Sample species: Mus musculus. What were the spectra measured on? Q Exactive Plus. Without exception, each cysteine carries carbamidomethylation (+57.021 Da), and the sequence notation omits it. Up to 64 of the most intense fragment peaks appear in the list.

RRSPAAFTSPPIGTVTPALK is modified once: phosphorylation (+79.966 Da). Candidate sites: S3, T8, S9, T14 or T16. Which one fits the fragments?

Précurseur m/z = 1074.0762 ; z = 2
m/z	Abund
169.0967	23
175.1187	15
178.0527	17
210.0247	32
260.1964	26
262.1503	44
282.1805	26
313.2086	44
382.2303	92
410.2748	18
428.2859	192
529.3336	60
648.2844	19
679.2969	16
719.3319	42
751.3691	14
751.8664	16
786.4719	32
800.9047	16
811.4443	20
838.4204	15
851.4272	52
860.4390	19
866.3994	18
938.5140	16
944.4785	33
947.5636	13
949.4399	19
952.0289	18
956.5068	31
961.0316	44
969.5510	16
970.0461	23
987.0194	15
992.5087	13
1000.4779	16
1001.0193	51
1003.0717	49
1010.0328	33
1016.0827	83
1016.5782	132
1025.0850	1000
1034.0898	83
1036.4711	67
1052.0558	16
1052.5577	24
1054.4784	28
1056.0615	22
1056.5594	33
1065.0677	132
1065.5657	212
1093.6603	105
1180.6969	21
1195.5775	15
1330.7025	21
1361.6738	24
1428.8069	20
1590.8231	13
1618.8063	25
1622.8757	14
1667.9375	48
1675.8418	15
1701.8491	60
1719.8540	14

With the modification at S3, the peptide reads RRS(ph)PAAFTSPPIGTVTPALK. On the basis of b6 at 719.3319, y14 at 1428.8069 and y17 at 1667.9375, the site that fits is S3, not T8. Ion evidence (b6 at 719.3319, y12 at 1180.6969 and y17 at 1667.9375) fits S3, not S9. Checked against b6 at 719.3319, y11 at 1093.6603 and y17 at 1667.9375: S3 fits, no fit for T14.

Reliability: confident, 99%
Assignments: y2 260.1964, y4 428.2859, y5 529.3336, y8 786.4719, y11 1093.6603, y12 1180.6969, y14 1428.8069, y17 1667.9375, b2 313.2086, b6 719.3319, b7 866.3994, b9 1054.4784, b12 1361.6738, b15 1618.8063, b16 1719.8540, b16 2+ 860.4390, b18 2+ 944.4785, b19 2+ 1001.0193, y4-H2O 410.2748, y19-H2O 2+ 987.0194, b3-H3PO4 382.2303, b8-H2O 949.4399, b9-H3PO4 956.5068, b9-H2O 1036.4711, b14-H2O 2+ 751.3691, b14-NH3 2+ 751.8664, b15-H2O 2+ 800.9047, b16-H2O 1701.8491, b16-H3PO4 2+ 811.4443, b16-H2O 2+ 851.4272, b19-H3PO4 2+ 952.0289, b19-NH3 2+ 992.5087, a15 1590.8231, parent-H3PO4 2+ 1025.0850, parent-H2O 2+ 1065.0677, parent-NH3 2+ 1065.5657, PA internal 169.0967, PAL internal 282.1805